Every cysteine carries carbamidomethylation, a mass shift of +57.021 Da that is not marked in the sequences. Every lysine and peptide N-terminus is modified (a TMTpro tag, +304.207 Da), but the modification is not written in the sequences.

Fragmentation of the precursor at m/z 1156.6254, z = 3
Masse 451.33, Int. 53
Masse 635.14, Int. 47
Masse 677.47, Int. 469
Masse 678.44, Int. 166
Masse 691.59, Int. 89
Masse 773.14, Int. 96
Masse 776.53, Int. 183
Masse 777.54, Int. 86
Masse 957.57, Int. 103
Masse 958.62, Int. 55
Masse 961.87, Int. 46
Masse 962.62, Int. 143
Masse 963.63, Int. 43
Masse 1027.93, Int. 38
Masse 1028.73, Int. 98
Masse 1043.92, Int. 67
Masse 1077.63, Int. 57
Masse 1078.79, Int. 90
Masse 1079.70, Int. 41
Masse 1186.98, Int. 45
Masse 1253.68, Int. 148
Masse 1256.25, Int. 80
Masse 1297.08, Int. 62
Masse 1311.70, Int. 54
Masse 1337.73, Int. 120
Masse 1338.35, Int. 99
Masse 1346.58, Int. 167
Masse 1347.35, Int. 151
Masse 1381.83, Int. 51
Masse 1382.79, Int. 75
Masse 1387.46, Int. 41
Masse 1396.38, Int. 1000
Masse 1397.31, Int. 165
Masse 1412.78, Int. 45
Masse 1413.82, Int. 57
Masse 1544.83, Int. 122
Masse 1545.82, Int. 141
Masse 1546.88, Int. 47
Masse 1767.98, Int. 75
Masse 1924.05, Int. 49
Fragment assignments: {"y1": 451.33, "b9 2+": 635.14, "y3": 677.47, "y3 iso1": 678.44, "b10 2+": 691.59, "b11 2+": 773.14, "y4": 776.53, "y4 iso1": 777.54, "b6": 957.57, "b6 iso1": 958.62, "y6": 962.62, "y6 iso1": 963.63, "b16 2+": 1028.73, "y16 2+": 1043.92, "y7": 1077.63, "b20 2+": 1253.68, "y20 2+": 1256.25, "b21 2+": 1297.08, "y9": 1311.70, "b22-H2O 2+": 1337.73, "b22 2+": 1346.58, "b10": 1381.83, "b23-H2O 2+": 1387.46, "b23 2+": 1396.38, "y10": 1412.78, "b11": 1544.83, "b11 iso1": 1545.82, "y15": 1924.05}
Ranked matches:
1) SLSHIDPDVLYPSLN(deam)VTSFDSVVPEK, probability 0.70
2) none of these, probability 0.30

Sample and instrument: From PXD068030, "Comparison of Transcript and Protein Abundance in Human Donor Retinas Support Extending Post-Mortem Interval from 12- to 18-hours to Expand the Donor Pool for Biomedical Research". The sample analysed here came from Homo sapiens. Conditions of this sample: material: retina (macular punch inferior to fovea); mixed in multiplex: post-mortem interval 12 h and 18 h, 7 donors; fraction: high pH fraction 29% acetonitrile. The peptides result from digestion with trypsin. Instrument: Orbitrap Eclipse (fragmentation by CID). Low-resolution MS/MS; allow 0.5 m/z on fragment masses.